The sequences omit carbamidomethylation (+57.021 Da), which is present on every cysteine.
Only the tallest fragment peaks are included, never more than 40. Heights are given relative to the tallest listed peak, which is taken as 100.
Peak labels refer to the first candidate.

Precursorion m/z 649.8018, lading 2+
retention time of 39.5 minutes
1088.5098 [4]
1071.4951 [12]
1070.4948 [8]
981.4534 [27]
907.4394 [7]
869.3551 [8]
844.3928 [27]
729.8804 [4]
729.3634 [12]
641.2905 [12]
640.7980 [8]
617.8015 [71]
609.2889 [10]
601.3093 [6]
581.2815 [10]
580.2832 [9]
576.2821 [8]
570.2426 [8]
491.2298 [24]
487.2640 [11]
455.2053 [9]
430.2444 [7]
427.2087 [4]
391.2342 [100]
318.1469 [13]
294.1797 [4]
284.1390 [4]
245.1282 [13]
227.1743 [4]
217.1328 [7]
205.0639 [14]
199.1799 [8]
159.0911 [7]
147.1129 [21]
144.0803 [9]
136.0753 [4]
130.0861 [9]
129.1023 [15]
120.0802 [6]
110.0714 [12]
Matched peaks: y(1)+ at 147.11, y(3)+ at 430.24, y(4)+ at 487.26, y(5)+ at 601.31, y(6)+ at 729.36, y(7)+ at 844.39, y(8)+ at 981.45, y(8)++ at 491.23, y(10)++ at 576.28, b(2)+ at 205.06, b(3)+ at 318.15, b(4)+ at 455.21, b(8)+ at 869.36, y(1)-H2O+ at 129.10, y(1)-NH3+ at 130.09, a(4)+ at 427.21, prec-CH4SO++ at 617.80, prec-H2O++ at 640.80, prec-NH3++ at 641.29, int PW at 284.14, immonium H at 110.07, immonium W at 159.09
Putative IDs: {"M(+15.99)GLHDQNGPWK": "firm"}
Modified residues: oxidation on M1
Elemental formula: C56H83N17O17S
Precursor mass error: +1.3 ppm
Intensity explained: 59%
Protein: Asialoglycoprotein receptor 1 (ASGR1, P07306)
Stretches of unproven order: P9-W10

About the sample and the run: The specimen is from Homo sapiens. Peptide fragmentation: HCD.